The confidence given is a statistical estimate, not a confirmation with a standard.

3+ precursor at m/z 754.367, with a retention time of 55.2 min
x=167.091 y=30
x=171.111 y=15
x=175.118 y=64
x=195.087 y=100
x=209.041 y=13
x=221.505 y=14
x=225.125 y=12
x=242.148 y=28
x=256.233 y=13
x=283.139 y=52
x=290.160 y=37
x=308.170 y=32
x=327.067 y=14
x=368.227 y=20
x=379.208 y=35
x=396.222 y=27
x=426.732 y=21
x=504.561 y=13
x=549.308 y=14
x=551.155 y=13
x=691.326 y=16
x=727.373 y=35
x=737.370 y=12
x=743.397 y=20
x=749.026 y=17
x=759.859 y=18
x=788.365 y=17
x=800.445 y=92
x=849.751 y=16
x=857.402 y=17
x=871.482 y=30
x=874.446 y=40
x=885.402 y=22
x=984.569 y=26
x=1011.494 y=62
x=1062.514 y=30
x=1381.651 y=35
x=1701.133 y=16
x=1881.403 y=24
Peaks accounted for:
m/z 175.118: y1
m/z 727.373: y5
m/z 874.446: y6
m/z 1011.494: y7
m/z 1381.651: y11
m/z 691.326: y11++
m/z 759.859: y12++
m/z 788.365: y13++
m/z 885.402: y15++
m/z 1062.514: y19++
m/z 195.087: b2
m/z 308.170: b3
m/z 379.208: b4
m/z 549.308: b6
m/z 743.397: b8
m/z 857.402: y6-NH3
m/z 290.160: b3-H2O
m/z 167.091: a2
m/z 171.111: internal-GL
m/z 242.148: internal-GLA
Match: HGLAIGHGHGPTDHFYFLER (99%)
Mods: none
Chemical formula: C104H145N31O27
Bond coverage: 13 of 19
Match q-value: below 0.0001
Species: Nitrospira moscoviensis
Neutral mass: 2260.079 Da
Order not shown by the fragments: G10-D13, Y16-E19

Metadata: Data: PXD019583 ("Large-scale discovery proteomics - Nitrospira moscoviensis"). Organism: Nitrospira moscoviensis. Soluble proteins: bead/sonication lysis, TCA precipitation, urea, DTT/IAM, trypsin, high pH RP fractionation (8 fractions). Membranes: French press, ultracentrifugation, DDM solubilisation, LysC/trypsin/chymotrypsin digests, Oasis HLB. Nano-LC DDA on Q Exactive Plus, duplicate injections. Experimental condition: run type: fraction series; strain: M-1; genome: NZ_CP011801.1; material: cells; medium: NOB mineral salts medium with nitrite; setting: membrane bioreactor, steady state; extract: soluble protein fraction, high pH reversed-phase fractionated; fraction: high pH fraction 6. The proteins were cleaved with trypsin.